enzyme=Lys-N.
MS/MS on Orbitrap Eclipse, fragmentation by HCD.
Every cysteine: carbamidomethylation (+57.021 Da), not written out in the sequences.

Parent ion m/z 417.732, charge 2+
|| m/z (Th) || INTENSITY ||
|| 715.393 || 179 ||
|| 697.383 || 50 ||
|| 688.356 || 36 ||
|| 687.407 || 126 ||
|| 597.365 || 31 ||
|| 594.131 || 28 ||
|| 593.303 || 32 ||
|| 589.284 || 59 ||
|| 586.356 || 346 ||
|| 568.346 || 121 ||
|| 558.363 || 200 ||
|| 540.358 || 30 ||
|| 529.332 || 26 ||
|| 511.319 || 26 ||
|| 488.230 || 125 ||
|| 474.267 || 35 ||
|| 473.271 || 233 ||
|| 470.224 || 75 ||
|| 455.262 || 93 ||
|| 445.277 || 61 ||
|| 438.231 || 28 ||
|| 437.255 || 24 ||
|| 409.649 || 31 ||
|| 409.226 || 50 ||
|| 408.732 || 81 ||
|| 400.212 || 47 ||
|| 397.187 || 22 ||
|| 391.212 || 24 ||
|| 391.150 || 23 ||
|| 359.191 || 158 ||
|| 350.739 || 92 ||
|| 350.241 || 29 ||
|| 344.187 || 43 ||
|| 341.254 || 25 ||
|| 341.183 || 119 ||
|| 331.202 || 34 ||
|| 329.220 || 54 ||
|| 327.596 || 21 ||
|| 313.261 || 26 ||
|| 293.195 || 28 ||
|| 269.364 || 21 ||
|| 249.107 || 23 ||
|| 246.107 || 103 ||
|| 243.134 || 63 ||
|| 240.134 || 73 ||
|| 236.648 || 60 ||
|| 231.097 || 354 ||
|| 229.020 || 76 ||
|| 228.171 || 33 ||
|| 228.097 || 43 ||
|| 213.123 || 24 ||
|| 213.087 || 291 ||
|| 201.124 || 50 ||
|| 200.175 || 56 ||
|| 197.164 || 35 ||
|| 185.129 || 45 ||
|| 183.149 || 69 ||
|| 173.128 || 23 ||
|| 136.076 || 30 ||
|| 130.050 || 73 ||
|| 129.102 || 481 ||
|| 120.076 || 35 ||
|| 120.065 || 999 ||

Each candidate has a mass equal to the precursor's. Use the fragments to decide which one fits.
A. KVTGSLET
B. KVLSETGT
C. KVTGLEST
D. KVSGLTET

A. The number of matched b and y ions is 7 for A, 4 for B, 4 for C and 5 for D.

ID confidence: 99%
Assignments: 120.065 = y1 | 231.097 = y2-H2O | 586.356 = b6 | 473.271 = b5 | 558.363 = a6 | 715.393 = b7 | 359.191 = int(TGSL) | 687.407 = a7 | 488.230 = y5-H2O | 568.346 = b6-H2O | 246.107 = int(TGS) | 455.262 = b5-H2O | 243.134 = int(LE) | 445.277 = a5 | 589.284 = y6-H2O | 200.175 = a2 | 329.220 = b3 | 201.124 = int(VT) | 697.383 = b7-H2O | 228.097 = int(TGS-H2O) | 688.356 = y7-H2O | 228.171 = b2 | 173.128 = int(VT-CO) | 249.107 = y2